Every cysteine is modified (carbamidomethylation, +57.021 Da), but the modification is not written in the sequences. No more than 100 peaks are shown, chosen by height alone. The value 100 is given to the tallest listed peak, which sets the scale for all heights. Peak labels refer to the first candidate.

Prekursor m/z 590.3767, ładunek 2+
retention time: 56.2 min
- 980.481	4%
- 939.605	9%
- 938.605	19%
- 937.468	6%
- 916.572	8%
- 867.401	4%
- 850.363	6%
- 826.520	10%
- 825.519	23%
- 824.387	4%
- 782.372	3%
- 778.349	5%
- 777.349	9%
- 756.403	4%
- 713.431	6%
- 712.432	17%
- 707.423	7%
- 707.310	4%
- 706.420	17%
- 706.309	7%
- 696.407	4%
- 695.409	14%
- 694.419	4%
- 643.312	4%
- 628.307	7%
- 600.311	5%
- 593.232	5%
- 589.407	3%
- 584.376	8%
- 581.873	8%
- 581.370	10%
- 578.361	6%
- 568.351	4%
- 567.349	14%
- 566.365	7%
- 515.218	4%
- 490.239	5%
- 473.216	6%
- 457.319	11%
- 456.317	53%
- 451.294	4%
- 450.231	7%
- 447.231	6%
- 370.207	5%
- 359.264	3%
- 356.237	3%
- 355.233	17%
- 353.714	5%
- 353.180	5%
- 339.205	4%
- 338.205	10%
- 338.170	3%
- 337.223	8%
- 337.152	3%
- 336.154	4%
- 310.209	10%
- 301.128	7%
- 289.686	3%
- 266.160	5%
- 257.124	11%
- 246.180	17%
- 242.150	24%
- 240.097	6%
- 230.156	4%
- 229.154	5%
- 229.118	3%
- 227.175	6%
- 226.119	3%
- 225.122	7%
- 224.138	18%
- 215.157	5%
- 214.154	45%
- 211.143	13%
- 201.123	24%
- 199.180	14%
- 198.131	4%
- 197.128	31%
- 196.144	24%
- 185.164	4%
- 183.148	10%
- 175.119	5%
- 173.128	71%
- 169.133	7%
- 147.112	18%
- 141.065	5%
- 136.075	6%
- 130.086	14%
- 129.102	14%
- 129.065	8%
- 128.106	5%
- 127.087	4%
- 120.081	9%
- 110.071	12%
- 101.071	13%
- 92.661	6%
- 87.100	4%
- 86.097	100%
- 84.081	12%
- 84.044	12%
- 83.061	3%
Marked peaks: y(1)+ 147.112; y(2)+ 246.180; y(3)+ 359.264; y(4)+ 456.317; y(5)+ 584.376; y(6)+ 712.432; y(7)+ 825.519; y(8)+ 938.605; b(2)+ 242.150; b(3)+ 355.233; y(1)-H2O+ 129.102; y(1)-NH3+ 130.086; y(2)-NH3+ 229.154; y(5)-NH3+ 567.349; y(6)-NH3+ 695.409; b(2)-H2O+ 224.138; b(2)-NH3+ 225.122; b(3)-H2O+ 337.223; b(3)-NH3+ 338.205; b(4)-NH3+ 451.294; b(5)-H2O+ 578.361; b(6)-H2O+ 706.420; a(1)+ 101.071; a(2)+ 214.154; p-H2O++ 581.370; PL-CO internal 183.148; LL-CO internal 199.180; PL internal 211.143; QP internal 226.119; LL internal 227.175; QQ internal 257.124; LQQ internal 370.207; immonium Q-NH3 84.044; immonium K-NH3 84.081; immonium L/I 86.097; immonium L/I 13C 87.100; a(2)+ 13C 215.157; b(3)-NH3+ 13C 339.205; b(3)+ 13C 356.237; y(4)+ 13C 457.319; y(5)-NH3+ 13C 568.351; p-H2O++ 13C 581.873; y(6)-NH3+ 13C 696.407; b(6)-H2O+ 13C 707.423; y(6)+ 13C 713.431; y(7)+ 13C 826.520; y(8)+ 13C 939.605
Sequence: QLLLQQPLVK, 99%
Modifications: none
Monoisotopic mass: 1178.7387 Da
Mass error: +0.1 ppm
Backbone bonds with an ion: 8 of 9
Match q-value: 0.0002
Protein: Alpha-2-macroglobulin-like protein 1 (A2ML1, A8K2U0)
Protein's organism: Homo sapiens
Residues whose order the peaks leave open: Q1-L2

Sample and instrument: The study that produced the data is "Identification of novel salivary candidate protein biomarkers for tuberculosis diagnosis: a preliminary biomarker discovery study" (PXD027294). The sample analysed here came from Homo sapiens. Conditions of this sample: material: saliva. The enzyme used for digestion was trypsin. Mass spectrometer Q Exactive, fragmentation HCD.